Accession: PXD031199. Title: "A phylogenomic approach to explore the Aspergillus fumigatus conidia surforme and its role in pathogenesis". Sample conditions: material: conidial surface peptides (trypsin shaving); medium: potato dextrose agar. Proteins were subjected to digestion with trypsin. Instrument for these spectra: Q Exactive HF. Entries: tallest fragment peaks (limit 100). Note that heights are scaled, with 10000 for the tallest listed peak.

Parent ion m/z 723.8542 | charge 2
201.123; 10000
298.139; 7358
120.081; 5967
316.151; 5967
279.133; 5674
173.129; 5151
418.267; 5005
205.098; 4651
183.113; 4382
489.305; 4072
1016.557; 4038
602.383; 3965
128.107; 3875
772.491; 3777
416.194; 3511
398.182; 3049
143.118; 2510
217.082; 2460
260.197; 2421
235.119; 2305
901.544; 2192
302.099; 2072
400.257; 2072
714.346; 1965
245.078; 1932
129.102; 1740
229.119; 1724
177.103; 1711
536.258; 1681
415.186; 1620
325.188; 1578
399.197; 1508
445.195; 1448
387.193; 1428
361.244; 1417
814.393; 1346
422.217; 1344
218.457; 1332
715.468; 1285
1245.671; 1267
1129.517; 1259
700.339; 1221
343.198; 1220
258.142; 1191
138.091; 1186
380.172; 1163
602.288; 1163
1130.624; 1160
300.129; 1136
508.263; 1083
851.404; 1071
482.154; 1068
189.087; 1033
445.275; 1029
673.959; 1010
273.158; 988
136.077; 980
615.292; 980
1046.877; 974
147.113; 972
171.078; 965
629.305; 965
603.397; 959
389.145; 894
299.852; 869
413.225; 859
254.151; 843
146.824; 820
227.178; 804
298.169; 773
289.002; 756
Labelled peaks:
m/z 279.133: y_2 +PY
m/z 416.194: y_3 +H
m/z 629.305: y_5 +NV
m/z 700.339: y_6 +A
m/z 814.393: y_7 +N
m/z 1129.517: y_10 +SDL
m/z 205.098: b_2 +FG
m/z 398.182: y_3-H2O
m/z 177.103: a_2
m/z 120.081: Imm-F
m/z 136.077: Imm-Y
Putative peptide: FGISDLNANVHPY (prob. 99%)
Mods: none
Intensity explained: 20%
Measured neutral mass: 1445.694 Da